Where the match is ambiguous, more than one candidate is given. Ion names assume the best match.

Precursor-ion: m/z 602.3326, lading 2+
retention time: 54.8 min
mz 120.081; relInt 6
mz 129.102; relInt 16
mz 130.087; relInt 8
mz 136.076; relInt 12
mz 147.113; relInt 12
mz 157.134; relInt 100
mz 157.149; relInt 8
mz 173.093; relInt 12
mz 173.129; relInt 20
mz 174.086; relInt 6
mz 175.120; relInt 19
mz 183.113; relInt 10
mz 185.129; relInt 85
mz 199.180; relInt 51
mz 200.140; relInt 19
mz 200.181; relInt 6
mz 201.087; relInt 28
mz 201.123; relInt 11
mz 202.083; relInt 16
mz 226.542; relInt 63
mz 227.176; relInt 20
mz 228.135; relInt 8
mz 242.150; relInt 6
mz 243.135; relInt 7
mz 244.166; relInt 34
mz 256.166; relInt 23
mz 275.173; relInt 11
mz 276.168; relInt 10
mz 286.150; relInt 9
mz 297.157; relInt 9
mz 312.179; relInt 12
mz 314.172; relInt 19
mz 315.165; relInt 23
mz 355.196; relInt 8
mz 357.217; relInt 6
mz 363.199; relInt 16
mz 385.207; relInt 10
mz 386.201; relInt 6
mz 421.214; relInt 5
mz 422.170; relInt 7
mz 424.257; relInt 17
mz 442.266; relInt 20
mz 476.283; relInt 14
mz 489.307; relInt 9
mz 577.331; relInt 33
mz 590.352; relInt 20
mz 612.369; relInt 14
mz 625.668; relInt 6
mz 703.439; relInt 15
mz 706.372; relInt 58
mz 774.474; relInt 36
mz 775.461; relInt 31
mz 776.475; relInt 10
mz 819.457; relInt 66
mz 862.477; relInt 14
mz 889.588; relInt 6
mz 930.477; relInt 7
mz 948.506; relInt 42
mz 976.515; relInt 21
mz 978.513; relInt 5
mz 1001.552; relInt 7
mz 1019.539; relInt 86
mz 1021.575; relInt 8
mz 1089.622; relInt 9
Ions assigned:
y1 +R: 175.120
y2 +T: 276.168
y3 +S: 363.199
y4 +L: 476.283
y5 +T: 577.331
y6 +E: 706.372
y7 +L: 819.457
y8 +E: 948.506
y9 +A: 1019.539
b2 +AL: 185.129
b3 +A: 256.166
b4 +E: 385.207
a2: 157.134
int(AE-CO): 173.093
int(LS-CO): 173.129
int(LS-H2O): 183.113
int(AE): 201.087
int(LS): 201.123
int(EL): 243.135
int(LAE): 314.172
ID: ALAELETLSTR, probability 0.99
Modified residues: none; Elemental formula: C51H90N14O19; Calculated mass: 1202.6507 Da; Mass error: -0.0 ppm; Explained intensity: 51%; Observed mass: 1202.651 Da

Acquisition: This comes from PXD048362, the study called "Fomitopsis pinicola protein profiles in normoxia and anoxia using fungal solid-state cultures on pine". Species sampled: Fomitopsis pinicola. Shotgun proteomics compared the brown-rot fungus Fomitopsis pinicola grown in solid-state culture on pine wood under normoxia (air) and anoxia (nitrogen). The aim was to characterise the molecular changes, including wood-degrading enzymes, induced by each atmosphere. Digested with trypsin. Mass spectrometer used: Orbitrap Exploris 480.